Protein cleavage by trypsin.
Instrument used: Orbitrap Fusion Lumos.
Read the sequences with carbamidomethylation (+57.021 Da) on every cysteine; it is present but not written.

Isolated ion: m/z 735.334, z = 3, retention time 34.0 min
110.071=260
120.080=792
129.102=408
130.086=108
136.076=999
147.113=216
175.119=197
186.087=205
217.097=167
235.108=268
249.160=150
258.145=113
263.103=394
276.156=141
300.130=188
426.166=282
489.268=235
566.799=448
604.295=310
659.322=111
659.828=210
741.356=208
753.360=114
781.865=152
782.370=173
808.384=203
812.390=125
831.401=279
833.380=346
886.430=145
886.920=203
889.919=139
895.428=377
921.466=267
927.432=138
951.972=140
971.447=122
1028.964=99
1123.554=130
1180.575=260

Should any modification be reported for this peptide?
No modification to report.

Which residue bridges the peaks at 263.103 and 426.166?
Difference 163.063, in line with tyrosine (Y) (residue mass 163.063).

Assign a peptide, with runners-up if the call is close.
FDYICSTHGPVWHDNVEK (confidence 0.99)

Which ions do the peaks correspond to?
* 136.076 = imm(Y)
* 120.080 = imm(F)
* 129.102 = y1-H2O
* 263.103 = b2
* 833.380 = y14++
* 604.295 = y5
* 426.166 = b3
* 235.108 = a2
* 1180.575 = y10
* 110.071 = imm(H)
* 489.268 = y4
* 147.113 = y1
* 741.356 = y6
* 276.156 = y2
* 889.919 = y15++
* 927.432 = y7
* 1123.554 = y9
* 971.447 = y16++
* 753.360 = y13++
* 258.145 = y2-H2O
* 659.322 = y11++
* 130.086 = y1-NH3
* 1028.964 = y17++

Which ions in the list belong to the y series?
y1, y2, y4, y5, y6, y7, y9, y10, y11, y13, y14, y15, y16 and y17.